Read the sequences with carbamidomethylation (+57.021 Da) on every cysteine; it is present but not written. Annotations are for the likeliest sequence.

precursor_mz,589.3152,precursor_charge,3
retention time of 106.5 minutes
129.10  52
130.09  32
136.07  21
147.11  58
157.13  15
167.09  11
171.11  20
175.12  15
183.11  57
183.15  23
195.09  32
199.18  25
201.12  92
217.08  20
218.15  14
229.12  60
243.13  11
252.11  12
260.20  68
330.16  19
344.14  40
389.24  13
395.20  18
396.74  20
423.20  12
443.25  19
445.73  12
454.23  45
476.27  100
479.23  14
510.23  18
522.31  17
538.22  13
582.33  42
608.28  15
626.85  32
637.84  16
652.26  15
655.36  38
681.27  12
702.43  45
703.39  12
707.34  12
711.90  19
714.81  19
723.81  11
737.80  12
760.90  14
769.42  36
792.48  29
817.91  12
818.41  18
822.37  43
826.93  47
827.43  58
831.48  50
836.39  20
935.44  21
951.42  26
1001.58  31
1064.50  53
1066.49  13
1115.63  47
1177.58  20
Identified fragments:
y1: 147.11
y2: 260.20
y3: 389.24
y4: 476.27
y6: 702.43
y7: 831.48
y9: 1001.58
y10: 1115.63
y11^2+: 626.85
y12^2+: 655.36
y13^2+: 711.90
y14^2+: 769.42
y15^2+: 826.93
b2: 229.12
b3: 344.14
b8: 822.37
b9: 935.44
b10: 1064.50
b11: 1177.58
y1-18: 129.10
y1-17: 130.09
y13-17^2+: 703.39
y14-17^2+: 760.90
y15-18^2+: 817.91
y15-17^2+: 818.41
a2: 201.12
internal GH-28: 167.09
internal IG: 171.11
internal GH: 195.09
internal SE: 217.08
internal LE: 243.13
internal HN: 252.11
internal ISE: 330.16
internal DIGH: 423.20
internal ELIS: 443.25
y15^2+ iso1: 827.43
Best candidate: LDDIGHNGLELISEIK [0.99]
Mods: none; Molecular formula: C77H128N20O27; Theoretical neutral mass: 1764.9258 Da; Matched intensity: 69%; Bonds covered: 15 of 15; Precursor neutral mass: 1764.924 Da; Residues whose order the peaks leave open: none

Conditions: Sample source (organism): Bacillus atrophaeus ATCC 9372. Experimental condition: strain: ATCC 9372; material: spores; extract: SDS-PAGE single band, trypsin digest. Proteolysis was carried out with trypsin. Spectra from Q Exactive HF.